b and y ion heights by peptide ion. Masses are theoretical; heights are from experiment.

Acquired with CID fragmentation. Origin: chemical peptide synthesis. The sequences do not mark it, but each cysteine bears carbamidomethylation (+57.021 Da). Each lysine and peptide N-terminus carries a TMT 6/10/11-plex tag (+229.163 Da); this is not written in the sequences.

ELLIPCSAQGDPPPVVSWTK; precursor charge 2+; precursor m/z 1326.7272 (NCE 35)
472.297 (rel. int. 80) <b2>
477.323 (rel. int. 10) <y2>
585.381 (rel. int. 290) <b3>
663.403 (rel. int. 30) <y3>
677.882 (rel. int. 20) <y10++>
698.465 (rel. int. 480) <b4>
750.435 (rel. int. 80) <y4>
849.503 (rel. int. 40) <y5>
955.548 (rel. int. 10) <b6>
1042.580 (rel. int. 10) <b7>
1045.624 (rel. int. 80) <y7>
1113.618 (rel. int. 20) <b8>
1142.677 (rel. int. 80) <y8>
1239.730 (rel. int. 999) <y9>
1354.757 (rel. int. 20) <y10>
1411.778 (rel. int. 30) <y11>
1413.724 (rel. int. 749) <b11>
1510.777 (rel. int. 10) <b12>
1539.837 (rel. int. 10) <y12>
1610.874 (rel. int. 10) <y13>
1697.906 (rel. int. 10) <y14>
1903.020 (rel. int. 10) <b16>
1954.989 (rel. int. 210) <y16>

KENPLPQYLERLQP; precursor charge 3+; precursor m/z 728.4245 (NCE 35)
294.218 (rel. int. 14) <b1++>
358.739 (rel. int. 197) <b2++>
415.760 (rel. int. 535) <b3++>
459.756 (rel. int. 14) <y7++>
464.287 (rel. int. 717) <b4++>
513.314 (rel. int. 70) <y4>
520.829 (rel. int. 985) <b5++>
569.355 (rel. int. 28) <b6++>
572.311 (rel. int. 113) <y9++>
587.428 (rel. int. 28) <b1>
628.854 (rel. int. 14) <y10++>
633.385 (rel. int. 99) <b7++>
642.357 (rel. int. 70) <y5>
677.380 (rel. int. 14) <y11++>
714.916 (rel. int. 56) <b8++>
716.471 (rel. int. 42) <b2>
755.441 (rel. int. 84) <y6>
771.458 (rel. int. 84) <b9++>
830.514 (rel. int. 113) <b3>
835.980 (rel. int. 84) <b10++>
914.030 (rel. int. 56) <b11++>
918.504 (rel. int. 141) <y7>
927.566 (rel. int. 14) <b4>
970.572 (rel. int. 99) <b12++>
1034.601 (rel. int. 225) <b13++>
1040.651 (rel. int. 211) <b5>
1046.563 (rel. int. 70) <y8>
1143.616 (rel. int. 999) <y9>
1256.700 (rel. int. 14) <y10>
1353.753 (rel. int. 56) <y11>
1467.795 (rel. int. 14) <y12>

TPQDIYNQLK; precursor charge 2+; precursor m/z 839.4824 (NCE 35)
331.218 (rel. int. 340) <b1>
376.276 (rel. int. 290) <y1>
489.360 (rel. int. 160) <y2>
556.329 (rel. int. 50) <b3>
617.418 (rel. int. 140) <y3>
671.356 (rel. int. 979) <b4>
674.377 (rel. int. 280) <y9++>
731.461 (rel. int. 240) <y4>
784.440 (rel. int. 180) <b5>
894.525 (rel. int. 390) <y5>
947.504 (rel. int. 110) <b6>
1007.609 (rel. int. 939) <y6>
1061.547 (rel. int. 70) <b7>
1122.636 (rel. int. 140) <y7>
1189.605 (rel. int. 130) <b8>
1250.694 (rel. int. 20) <y8>
1302.689 (rel. int. 150) <b9>
1347.747 (rel. int. 999) <y9>

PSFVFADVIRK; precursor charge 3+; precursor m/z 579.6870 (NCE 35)
188.642 (rel. int. 20) <y1++>
323.234 (rel. int. 10) <y3++>
372.768 (rel. int. 999) <y4++>
376.276 (rel. int. 200) <y1>
414.255 (rel. int. 40) <b2>
430.282 (rel. int. 30) <y5++>
465.800 (rel. int. 30) <y6++>
532.377 (rel. int. 20) <y2>
539.335 (rel. int. 50) <y7++>
561.323 (rel. int. 290) <b3>
588.869 (rel. int. 50) <y8++>
645.461 (rel. int. 20) <y3>
660.392 (rel. int. 170) <b4>
662.403 (rel. int. 80) <y9++>
681.393 (rel. int. 110) <b10++>
705.919 (rel. int. 90) <y10++>
744.529 (rel. int. 40) <y4>
807.460 (rel. int. 70) <b5>
859.556 (rel. int. 10) <y5>
878.497 (rel. int. 40) <b6>
930.593 (rel. int. 20) <y6>
993.524 (rel. int. 450) <b7>
1077.662 (rel. int. 40) <y7>
1092.593 (rel. int. 40) <b8>
1205.677 (rel. int. 10) <b9>

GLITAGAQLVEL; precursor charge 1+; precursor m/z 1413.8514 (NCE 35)
400.276 (rel. int. 20) <b2>
513.360 (rel. int. 110) <b3>
614.407 (rel. int. 140) <b4>
685.445 (rel. int. 190) <b5>
742.466 (rel. int. 180) <b6>
813.503 (rel. int. 270) <b7>
941.562 (rel. int. 639) <b8>
1054.646 (rel. int. 779) <b9>
1153.714 (rel. int. 999) <b10>
1282.757 (rel. int. 779) <b11>

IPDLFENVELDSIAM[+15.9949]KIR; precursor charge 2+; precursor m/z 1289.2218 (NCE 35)
555.334 (rel. int. 380) <b3>
645.461 (rel. int. 30) <y3>
646.384 (rel. int. 20) <y9++>
668.418 (rel. int. 70) <b4>
792.496 (rel. int. 40) <y4>
815.486 (rel. int. 120) <b5>
817.461 (rel. int. 50) <y12++>
863.533 (rel. int. 80) <y5>
881.982 (rel. int. 30) <y13++>
944.529 (rel. int. 210) <b6>
955.516 (rel. int. 40) <y14++>
976.617 (rel. int. 30) <y6>
1012.058 (rel. int. 310) <y15++>
1058.572 (rel. int. 120) <b7>
1063.650 (rel. int. 959) <y7>
1069.572 (rel. int. 50) <y16++>
1118.098 (rel. int. 799) <y17++>
1145.624 (rel. int. 70) <b16++>
1157.640 (rel. int. 170) <b8>
1178.677 (rel. int. 90) <y8>
1202.166 (rel. int. 160) <b17++>
1291.760 (rel. int. 10) <y9>
1399.767 (rel. int. 120) <b10>
1420.803 (rel. int. 120) <y10>
1514.794 (rel. int. 999) <b11>
1519.872 (rel. int. 50) <y11>
1601.826 (rel. int. 40) <b12>
1633.914 (rel. int. 190) <y12>
1714.910 (rel. int. 50) <b13>
1762.957 (rel. int. 70) <y13>
1785.947 (rel. int. 50) <b14>
1910.026 (rel. int. 50) <y14>
1932.983 (rel. int. 10) <b15>